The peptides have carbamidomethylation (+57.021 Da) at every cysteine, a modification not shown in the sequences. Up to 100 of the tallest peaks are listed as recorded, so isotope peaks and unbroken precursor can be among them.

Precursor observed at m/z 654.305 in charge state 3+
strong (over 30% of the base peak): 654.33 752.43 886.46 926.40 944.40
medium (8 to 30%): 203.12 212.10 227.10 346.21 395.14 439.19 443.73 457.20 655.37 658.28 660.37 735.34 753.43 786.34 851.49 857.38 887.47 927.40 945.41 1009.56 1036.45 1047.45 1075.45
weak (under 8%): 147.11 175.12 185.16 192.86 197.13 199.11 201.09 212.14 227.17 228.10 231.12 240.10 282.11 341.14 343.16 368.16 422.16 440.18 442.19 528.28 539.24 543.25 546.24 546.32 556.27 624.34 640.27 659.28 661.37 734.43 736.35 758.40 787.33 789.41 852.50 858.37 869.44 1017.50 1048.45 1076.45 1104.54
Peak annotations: 147.11 (y1 +K), 346.21 (y3 +AQ), 546.32 (y5 +TV), 660.37 (y6 +N), 789.41 (y7 +E), 886.46 (y8 +P), 443.73 (y8^2), 1017.50 (y9 +M), 1104.54 (y10 +S), 543.25 (b4), 658.28 (b5 +D), 786.34 (b6 +Q), 857.38 (b7 +A), 944.40 (b8 +S), 1075.45 (b9 +M), 869.44 (y8-NH3), 640.27 (b5-H2O), 926.40 (b8-H2O), 1047.45 (a9), 199.11 (int PE-CO), 227.10 (int PE), 341.14 (int PEN), 659.28 (b5 iso1), 661.37 (y6 iso1), 887.47 (y8 iso1), 927.40 (b8-H2O iso1), 945.41 (b8 iso1), 1048.45 (a9 iso1), 1076.45 (b9 iso1)
Sequence: (ac)-ERNTDQASMPENTVAQK (prob. 80%)
Neutral mass: 1959.893 Da

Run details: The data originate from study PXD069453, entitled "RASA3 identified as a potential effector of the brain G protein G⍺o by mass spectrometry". The sample derives from Mus musculus. Whole brain lysate pretreated with GDP or GTPγS; anti-Gαo or control IgG crosslinked-bead IP; short SDS-PAGE gel plug, in-gel trypsin digestion; nanoACQUITY UPLC C18, Q Exactive Plus DDA HCD. Recorded for this sample: material: whole brain lysate immunoprecipitate; treatment: anti-Gαo IP, GTPγS; dose: 100 µM nucleotide; extract: gel plug in-gel tryptic digest. Protein cleavage by trypsin. What were the spectra measured on? Q Exactive Plus.